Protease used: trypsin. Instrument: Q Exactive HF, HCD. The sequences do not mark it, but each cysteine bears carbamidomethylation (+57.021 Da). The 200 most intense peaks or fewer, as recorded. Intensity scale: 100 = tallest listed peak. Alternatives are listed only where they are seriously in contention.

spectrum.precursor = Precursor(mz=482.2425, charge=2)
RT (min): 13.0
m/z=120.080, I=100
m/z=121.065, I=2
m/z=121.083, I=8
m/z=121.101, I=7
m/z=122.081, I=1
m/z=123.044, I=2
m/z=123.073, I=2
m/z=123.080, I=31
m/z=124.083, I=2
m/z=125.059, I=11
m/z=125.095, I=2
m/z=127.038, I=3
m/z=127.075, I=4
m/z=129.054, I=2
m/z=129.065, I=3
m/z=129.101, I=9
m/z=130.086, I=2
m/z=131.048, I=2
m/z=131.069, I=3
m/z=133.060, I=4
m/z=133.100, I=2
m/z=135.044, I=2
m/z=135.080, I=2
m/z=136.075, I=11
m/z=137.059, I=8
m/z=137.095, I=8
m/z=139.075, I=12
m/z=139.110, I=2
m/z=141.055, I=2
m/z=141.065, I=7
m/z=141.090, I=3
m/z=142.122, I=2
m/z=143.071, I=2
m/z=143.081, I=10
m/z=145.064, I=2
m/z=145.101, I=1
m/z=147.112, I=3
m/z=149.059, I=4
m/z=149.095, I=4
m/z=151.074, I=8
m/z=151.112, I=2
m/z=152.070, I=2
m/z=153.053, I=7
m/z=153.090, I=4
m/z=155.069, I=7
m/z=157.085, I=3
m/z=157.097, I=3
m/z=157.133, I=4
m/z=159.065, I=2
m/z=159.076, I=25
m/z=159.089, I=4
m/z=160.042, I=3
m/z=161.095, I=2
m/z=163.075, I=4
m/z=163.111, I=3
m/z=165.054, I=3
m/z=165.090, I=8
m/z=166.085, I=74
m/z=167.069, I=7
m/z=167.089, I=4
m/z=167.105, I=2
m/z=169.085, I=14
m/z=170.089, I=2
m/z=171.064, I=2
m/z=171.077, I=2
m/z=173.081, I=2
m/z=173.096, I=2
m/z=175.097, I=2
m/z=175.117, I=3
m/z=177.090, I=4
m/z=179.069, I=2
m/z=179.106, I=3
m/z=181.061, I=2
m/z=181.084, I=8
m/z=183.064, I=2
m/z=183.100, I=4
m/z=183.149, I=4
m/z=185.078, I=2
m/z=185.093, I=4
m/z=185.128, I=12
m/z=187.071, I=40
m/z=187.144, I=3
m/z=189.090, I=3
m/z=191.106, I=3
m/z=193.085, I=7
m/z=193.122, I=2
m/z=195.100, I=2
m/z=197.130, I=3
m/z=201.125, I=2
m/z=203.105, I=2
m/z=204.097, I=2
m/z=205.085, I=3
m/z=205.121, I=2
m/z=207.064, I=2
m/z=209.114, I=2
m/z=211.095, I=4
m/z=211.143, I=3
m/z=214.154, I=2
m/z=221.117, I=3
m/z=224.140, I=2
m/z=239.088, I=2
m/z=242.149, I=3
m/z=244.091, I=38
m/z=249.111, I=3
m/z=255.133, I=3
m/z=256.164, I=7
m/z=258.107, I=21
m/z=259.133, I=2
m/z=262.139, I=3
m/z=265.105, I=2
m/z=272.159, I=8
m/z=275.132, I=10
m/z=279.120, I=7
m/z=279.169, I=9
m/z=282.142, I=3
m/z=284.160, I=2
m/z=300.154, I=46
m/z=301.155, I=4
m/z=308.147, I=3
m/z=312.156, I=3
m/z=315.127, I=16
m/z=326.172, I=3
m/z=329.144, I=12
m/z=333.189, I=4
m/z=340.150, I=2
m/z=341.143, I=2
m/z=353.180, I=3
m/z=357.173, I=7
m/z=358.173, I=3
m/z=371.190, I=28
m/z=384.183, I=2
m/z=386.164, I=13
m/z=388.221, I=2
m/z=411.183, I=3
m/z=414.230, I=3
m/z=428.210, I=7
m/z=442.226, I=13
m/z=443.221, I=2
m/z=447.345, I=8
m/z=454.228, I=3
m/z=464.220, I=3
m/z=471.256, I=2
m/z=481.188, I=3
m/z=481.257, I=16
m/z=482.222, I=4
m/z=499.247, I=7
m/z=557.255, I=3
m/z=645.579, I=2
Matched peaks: 166.085 is y1; 279.169 is y2; 187.071 is b2; 300.154 is b3; 371.190 is b4; 442.226 is b5; 557.255 is b6; 282.142 is b3-H2O; 353.180 is b4-H2O; 159.076 is a2; 272.159 is a3; 414.230 is a5; 143.081 is internal-AA; 157.133 is internal-AI-CO; 185.128 is internal-AI; 214.154 is internal-QL-CO; 242.149 is internal-QL; 244.091 is internal-DQ; 256.164 is internal-AIA; 258.107 is internal-AAD; 315.127 is internal-ADQ; 357.173 is internal-DQL; 386.164 is internal-AADQ; 428.210 is internal-ADQL; 120.080 is imm. F; 121.083 is imm. F iso1; 167.089 is y1 iso1; 301.155 is b3 iso1; 358.173 is internal-DQL iso1
Matches: {"DAIAADQLF": "99%"}
PTMs: none
Elemental formula: C43H66N10O15
Monoisotopic mass: 962.4709 Da
Peptide ends: one end was not made by the enzyme
Order taken from the database: D1-A2